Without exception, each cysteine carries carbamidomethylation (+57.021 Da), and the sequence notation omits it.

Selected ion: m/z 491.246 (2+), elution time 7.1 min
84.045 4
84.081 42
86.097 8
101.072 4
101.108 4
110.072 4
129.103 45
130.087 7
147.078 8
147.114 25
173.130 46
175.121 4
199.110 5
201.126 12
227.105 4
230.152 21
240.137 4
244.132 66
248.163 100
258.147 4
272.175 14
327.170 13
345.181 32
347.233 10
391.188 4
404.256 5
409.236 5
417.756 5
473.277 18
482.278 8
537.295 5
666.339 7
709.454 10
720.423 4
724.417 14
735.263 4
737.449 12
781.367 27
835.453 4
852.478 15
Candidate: SIDEQHPR
Chance of being right: 99%
Alternatives: none in contention
Elemental formula: C40H64N14O15
Calculated monoisotopic mass: 980.4676 Da
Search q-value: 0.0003
Peptide ends: one end was not made by the enzyme
Residues whose order the peaks leave open: S1-I2
Ions assigned: 173.130 a2+, 781.367 y6+, 272.175 y2+, 201.126 b2+, 86.097 imm(L/I), 666.339 y5+, 537.295 y4+, 409.236 y3+, 175.121 y1+, 391.188 y6++, 110.072 imm(H), 101.072 imm(Q), 84.045 imm(E-H2O)

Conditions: Source species: Saccharomyces cerevisiae. Sample details: method: nano C18 LC, Orbitrap Fusion DDA, label-free. Protease: trypsin. Acquired with HCD fragmentation.